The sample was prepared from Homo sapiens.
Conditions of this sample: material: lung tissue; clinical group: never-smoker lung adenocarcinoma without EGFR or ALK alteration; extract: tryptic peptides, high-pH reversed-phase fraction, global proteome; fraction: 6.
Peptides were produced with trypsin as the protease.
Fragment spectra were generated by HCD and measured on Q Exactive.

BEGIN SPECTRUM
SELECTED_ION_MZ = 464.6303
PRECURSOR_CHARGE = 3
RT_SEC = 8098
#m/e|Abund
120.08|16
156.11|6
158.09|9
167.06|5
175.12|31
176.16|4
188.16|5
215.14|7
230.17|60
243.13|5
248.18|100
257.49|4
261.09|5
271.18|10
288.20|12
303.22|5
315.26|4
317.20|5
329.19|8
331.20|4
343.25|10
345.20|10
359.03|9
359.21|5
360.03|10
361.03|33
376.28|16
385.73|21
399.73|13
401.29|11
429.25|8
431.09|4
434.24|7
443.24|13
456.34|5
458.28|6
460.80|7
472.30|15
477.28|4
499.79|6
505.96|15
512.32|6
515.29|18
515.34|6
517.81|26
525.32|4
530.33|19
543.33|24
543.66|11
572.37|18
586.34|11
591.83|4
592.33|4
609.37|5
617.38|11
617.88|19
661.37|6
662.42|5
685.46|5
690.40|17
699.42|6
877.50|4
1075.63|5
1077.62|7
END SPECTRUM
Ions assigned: {"y1+": 376.28, "y6++": 460.80, "y7++": 525.32, "b1+": 343.25, "b2+": 472.30, "b3+": 543.33, "b4+": 690.40, "y3-NH3+": 572.37, "y4-NH3+": 685.46, "a1+": 315.26, "a3+": 515.34, "immonium F": 120.08, "whole tag": 230.17}
Peptide: [TMT6plex]-LEAFLGRK[TMT6plex] (99%)
Molecular formula: C59[13C]8H112N14[15N]2O15
Precursor mass error: -0.8 ppm
Share of listed intensity explained: 26%
Bonds covered: 5 of 7
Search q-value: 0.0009
Protein: Sentrin-specific protease 8 (SENP8, Q96LD8)
Position in protein: 136-143
Measured neutral mass: 1390.869 Da
Residues the ladder does not order: L5-R7